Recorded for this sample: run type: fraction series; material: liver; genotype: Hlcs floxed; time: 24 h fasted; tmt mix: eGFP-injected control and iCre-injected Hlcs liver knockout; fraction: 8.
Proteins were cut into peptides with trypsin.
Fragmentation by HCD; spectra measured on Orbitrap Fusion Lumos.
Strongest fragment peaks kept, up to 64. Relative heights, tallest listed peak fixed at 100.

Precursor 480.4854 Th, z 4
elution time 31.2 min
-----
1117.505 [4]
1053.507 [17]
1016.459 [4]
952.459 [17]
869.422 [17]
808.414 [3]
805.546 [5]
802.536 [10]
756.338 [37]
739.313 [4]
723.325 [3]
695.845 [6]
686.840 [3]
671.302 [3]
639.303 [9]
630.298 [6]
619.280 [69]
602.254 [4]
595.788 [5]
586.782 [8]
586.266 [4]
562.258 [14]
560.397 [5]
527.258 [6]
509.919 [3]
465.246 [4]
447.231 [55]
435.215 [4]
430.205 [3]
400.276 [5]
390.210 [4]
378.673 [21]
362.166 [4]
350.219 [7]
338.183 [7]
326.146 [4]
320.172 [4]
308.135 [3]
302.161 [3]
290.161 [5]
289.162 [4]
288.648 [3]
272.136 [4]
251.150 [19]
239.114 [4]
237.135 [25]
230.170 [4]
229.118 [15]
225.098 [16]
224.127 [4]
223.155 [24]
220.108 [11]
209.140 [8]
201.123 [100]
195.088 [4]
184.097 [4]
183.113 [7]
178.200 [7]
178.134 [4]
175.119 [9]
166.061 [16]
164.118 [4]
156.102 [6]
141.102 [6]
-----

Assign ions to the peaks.
175.119 = y1, 195.088 = internal-HG, 201.123 = a2, 209.140 = internal-VH-CO, 223.155 = internal-HL-CO, 225.098 = internal-SH, 229.118 = b2, 237.135 = internal-VH, 239.114 = internal-HT, 251.150 = internal-HL, 272.136 = y2-NH3, 289.162 = y2, 308.135 = internal-SHT-H2O, 320.172 = internal-HLS-H2O, 326.146 = internal-SHT, 338.183 = internal-HLS, 350.219 = internal-LVH, 378.673 = y7²⁺, 390.210 = y3, 430.205 = y4-NH3, 435.215 = y8²⁺, 447.231 = y4, 465.246 = b4, 562.258 = y5, 602.254 = y6-NH3, 619.280 = y6, 639.303 = y12-CH4SO²⁺, 671.302 = y12²⁺, 739.313 = y7-NH3, 756.338 = y7, 869.422 = y8, 952.459 = y9-CH4SO, 1016.459 = y9, 1053.507 = y10-CH4SO, 1117.505 = y10

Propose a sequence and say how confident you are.
DLVHLSHTM(+15.99)LHGDGTNR, secure, 99%

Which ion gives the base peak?
Ion: a2. m/z: 201.123. Corresponds to the first 2 residues (DL), charge 1+, minus CO.

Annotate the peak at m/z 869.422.
m/z 869.422 is due to y8, that is, the last 8 residues (LHGDGTNR), charge 1+.

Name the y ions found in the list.
y1, y2, y3, y4, y5, y6, y7, y8, y9, y10 and y12.